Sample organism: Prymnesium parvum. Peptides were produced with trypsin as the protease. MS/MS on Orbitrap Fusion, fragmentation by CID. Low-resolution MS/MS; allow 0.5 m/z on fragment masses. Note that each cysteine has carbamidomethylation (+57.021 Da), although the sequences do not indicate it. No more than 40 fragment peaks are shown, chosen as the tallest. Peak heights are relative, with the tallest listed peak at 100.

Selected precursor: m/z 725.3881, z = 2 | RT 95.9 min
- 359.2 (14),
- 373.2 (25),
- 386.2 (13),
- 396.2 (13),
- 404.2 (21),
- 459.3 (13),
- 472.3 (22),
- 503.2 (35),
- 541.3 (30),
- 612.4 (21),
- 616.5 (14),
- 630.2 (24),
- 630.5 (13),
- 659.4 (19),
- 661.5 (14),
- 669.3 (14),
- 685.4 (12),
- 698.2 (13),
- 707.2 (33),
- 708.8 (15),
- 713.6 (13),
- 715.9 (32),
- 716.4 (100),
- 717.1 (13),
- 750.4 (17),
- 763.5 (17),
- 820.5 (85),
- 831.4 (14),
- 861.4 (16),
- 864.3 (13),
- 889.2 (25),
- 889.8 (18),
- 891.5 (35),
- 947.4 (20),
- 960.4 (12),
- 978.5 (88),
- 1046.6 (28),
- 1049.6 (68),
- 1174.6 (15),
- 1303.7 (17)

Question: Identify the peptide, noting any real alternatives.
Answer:
1. VGMLASAGFLVQEK - almost certain

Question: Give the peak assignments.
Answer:
404.2	y3
503.2	y4
763.5	y6
820.5	y7
891.5	y8
978.5	y9
1049.6	y10
472.3	b5
630.2	b7
947.4	b10
1046.6	b11
1174.6	b12
1303.7	b13
386.2	y3-H2O
541.3	b6-H2O
612.4	b7-H2O
669.3	b8-H2O
373.2	a4
659.4	a8
716.4	prec-H2O(2+)

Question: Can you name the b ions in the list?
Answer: b5, b7, b10, b11, b12 and b13.